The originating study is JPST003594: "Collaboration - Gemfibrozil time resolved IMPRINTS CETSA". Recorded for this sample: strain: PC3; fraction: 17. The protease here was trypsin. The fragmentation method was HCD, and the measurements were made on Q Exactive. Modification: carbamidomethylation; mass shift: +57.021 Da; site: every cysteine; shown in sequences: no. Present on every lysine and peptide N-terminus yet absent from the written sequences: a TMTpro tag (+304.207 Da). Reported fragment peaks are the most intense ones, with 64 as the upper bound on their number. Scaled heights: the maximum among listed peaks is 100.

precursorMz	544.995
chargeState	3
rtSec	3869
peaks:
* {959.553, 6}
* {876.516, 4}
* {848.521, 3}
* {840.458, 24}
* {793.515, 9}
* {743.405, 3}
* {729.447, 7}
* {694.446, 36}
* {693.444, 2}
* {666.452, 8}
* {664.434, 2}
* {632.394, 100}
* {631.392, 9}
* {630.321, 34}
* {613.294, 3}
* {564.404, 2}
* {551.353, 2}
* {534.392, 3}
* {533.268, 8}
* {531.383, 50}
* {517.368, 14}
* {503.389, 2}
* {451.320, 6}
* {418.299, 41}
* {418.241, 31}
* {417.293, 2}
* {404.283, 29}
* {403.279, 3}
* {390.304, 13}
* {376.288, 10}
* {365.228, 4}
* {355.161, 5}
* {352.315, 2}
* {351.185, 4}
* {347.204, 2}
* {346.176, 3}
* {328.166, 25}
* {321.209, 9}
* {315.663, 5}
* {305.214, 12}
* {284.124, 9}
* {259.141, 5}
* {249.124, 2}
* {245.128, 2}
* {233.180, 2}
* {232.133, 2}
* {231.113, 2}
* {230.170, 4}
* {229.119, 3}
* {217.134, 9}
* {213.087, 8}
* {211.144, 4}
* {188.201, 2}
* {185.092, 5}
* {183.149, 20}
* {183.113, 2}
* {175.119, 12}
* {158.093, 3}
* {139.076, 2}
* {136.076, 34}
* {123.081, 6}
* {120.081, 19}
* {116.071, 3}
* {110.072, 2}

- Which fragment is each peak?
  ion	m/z
y1	175.119
y3	347.204
y4	418.241
y5	533.268
y6	630.321
y6^2	315.663
y7	743.405
y8	840.458
b1	418.299
b2	531.383
b3	694.446
b4	793.515
y1-NH3	158.093
y2-NH3	259.141
y6-NH3	613.294
a1	390.304
a2	503.389
a3	666.452
internal PL-CO	183.149
internal PD-CO	185.092
internal PL	211.144
internal PD	213.087
internal PDA	284.124
internal PDAA	355.161
Imm-Y	136.076
cleaved tag	305.214

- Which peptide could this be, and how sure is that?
  #1 IIYVPLPDAATR	almost certain